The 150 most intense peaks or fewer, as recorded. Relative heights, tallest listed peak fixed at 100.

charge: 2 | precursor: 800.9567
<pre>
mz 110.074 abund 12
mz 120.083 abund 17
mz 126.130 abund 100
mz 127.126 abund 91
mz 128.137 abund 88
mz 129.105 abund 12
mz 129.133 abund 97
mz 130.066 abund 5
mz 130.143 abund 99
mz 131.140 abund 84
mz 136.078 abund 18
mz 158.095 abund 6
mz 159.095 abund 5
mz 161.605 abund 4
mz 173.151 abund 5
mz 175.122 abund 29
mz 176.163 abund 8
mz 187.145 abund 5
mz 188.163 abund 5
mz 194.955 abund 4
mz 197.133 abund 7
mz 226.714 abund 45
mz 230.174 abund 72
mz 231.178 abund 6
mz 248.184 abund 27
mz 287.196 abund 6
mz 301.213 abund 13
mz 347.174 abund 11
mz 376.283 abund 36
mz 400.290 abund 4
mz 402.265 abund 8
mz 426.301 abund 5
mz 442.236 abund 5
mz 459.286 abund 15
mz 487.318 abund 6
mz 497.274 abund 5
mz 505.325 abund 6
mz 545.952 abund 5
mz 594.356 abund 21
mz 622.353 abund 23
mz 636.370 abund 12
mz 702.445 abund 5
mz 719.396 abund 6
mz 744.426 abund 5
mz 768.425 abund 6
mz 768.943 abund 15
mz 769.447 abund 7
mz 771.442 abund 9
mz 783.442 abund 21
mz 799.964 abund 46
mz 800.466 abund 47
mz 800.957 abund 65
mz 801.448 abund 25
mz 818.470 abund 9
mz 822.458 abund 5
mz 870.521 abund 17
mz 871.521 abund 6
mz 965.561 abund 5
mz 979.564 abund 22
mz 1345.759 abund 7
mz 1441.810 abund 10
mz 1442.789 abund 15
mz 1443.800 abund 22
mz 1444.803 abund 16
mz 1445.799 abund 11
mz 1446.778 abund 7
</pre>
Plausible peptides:
  (+229.16)-ATGYPVFMEK(+229.16) [99%]
PTMs: a TMT 6/10/11-plex tag on the N-terminus and a TMT 6/10/11-plex tag on K10
Mass error: +15.7 ppm
Intensity explained: 67%
Bond coverage: 9 of 9
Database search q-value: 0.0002
Protein: Protein DJ-1 homolog A (DJ1A, Q9FPF0)
Location: 125-134
Organism: Arabidopsis thaliana
Peak assignments: imm F = 120.08 | tag reporter = 126.13 | tag reporter = 127.13 | tag reporter = 128.14 | tag reporter = 129.13 | tag reporter = 130.14 | tag reporter = 131.14 | imm Y = 136.08 | whole tag = 230.17 | whole tag iso1 = 231.18 | b1+ = 301.21 | y1+ = 376.28 | b2+ = 402.27 | b3+ = 459.29 | y2-H2O+ = 487.32 | y2+ = 505.33 | a4+ = 594.36 | b4+ = 622.35 | y3+ = 636.37 | b5+ = 719.40 | y4+ = 783.44 | precursor++ = 800.96 | precursor++ iso1 = 801.45 | b6+ = 818.47 | b7+ = 965.56 | y6+ = 979.56

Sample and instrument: The biological material was derived from Arabidopsis thaliana. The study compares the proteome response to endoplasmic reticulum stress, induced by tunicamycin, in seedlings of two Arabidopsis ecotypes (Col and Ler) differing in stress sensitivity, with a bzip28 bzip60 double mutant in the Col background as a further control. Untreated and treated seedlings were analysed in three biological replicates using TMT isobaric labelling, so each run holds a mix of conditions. Experimental condition: material: whole seedlings. For digestion, trypsin was used. MS/MS on Q Exactive, fragmentation by HCD.